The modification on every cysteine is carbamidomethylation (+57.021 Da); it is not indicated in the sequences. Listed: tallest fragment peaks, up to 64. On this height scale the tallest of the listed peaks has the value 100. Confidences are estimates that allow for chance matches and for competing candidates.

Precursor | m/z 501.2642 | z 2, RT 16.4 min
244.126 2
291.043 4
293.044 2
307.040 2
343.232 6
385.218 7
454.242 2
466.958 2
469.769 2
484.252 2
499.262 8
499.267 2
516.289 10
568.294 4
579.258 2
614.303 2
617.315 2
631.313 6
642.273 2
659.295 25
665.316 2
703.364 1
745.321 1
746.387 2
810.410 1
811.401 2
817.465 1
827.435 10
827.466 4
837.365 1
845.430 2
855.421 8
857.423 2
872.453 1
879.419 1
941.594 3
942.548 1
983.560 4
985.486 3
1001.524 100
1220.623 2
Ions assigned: y(3) = 343.232 | b(3) = 385.218 | b(4) = 499.262 | y(5) = 617.315 | b(5)-NH3 = 642.273 | b(5) = 659.295 | y(7) = 845.430 | b(7) = 855.421 | parent = 1001.524
Peptide matches:
1. RVENCPVK - very high
PTMs: only the fixed ones
Molecular formula: C41H72N14O13S
Precursor error: +1.4 ppm
Explained intensity: 65%
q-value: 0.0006
Order taken from the database: V2-E3, P6-V7

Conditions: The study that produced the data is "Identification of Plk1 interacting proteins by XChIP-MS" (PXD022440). The analysed material came from Xenopus laevis. Experimental condition: material: chromatin immunoprecipitate from sperm nuclei replicated in egg extract; extract: formaldehyde cross-linked chromatin immunoprecipitation, in-gel tryptic digest. The proteins underwent trypsin digestion. Measured on TripleTOF 4600.